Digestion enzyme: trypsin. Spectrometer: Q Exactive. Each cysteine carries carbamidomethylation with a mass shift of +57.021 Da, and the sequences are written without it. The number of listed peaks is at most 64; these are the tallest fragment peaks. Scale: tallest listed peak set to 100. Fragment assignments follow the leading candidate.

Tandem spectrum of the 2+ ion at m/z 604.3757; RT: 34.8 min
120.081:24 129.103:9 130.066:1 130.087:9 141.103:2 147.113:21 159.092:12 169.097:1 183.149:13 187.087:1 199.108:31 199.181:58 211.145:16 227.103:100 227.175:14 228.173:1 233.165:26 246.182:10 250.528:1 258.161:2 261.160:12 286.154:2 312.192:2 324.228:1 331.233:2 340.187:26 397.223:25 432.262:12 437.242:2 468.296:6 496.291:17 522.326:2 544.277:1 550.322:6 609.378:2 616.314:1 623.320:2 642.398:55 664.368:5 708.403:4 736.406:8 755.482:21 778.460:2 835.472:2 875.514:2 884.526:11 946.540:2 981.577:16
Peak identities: y1 147.113, y2 246.182, y3 432.262, y5 642.398, y6 755.482, y7 884.526, y8 981.577, b2 227.175, b3 324.228, y1-H2O 129.103, y1-NH3 130.087, y2-H2O 228.173, a2 199.181, int(LP-CO) 183.149, int(PE-CO) 199.108, int(LP) 211.145, int(PE) 227.103, int(WV-CO) 258.161, int(WV) 286.154, int(LPE) 340.187, int(PLW) 397.223, int(PEIP) 437.242, int(PLWV) 496.291, int(PEIPL) 550.322, int(PEIPLW) 736.406, Imm-W 159.092
Potential peptides:
#1 LLPEIPLWVK	near certain
PTMs: none
Theoretical neutral mass: 1206.7376 Da
Mass error: -0.6 ppm
Bonds covered: 7 of 9
Observed mass: 1206.737 Da